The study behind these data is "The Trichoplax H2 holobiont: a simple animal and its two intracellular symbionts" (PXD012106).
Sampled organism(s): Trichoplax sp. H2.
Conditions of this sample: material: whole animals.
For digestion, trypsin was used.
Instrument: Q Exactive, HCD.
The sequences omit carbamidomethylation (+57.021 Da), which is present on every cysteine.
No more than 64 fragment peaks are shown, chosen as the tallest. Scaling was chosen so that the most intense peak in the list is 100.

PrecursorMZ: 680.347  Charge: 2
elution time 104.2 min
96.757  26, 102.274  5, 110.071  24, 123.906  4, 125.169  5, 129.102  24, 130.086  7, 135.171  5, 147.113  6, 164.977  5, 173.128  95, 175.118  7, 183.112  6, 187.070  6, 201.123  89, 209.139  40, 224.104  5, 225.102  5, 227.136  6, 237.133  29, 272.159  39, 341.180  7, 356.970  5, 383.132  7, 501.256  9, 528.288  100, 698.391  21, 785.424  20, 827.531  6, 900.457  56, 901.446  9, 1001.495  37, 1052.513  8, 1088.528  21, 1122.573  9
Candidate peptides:
#1 SLASTN[Deamidated]SGLPANAR: 0.99
Formula: C55H94N18O22 | Calculated monoisotopic mass: 1358.6790 Da | Measured neutral mass: 1358.679 Da
Identified fragments: 173.13 a2, 175.12 y1, 183.11 b2-H2O, 201.12 b2, 272.16 b3, 341.18 b4-H2O, 501.26 y10^2+, 528.29 y5, 698.39 y7, 785.42 y8, 900.46 y9, 1001.50 y10, 1088.53 y11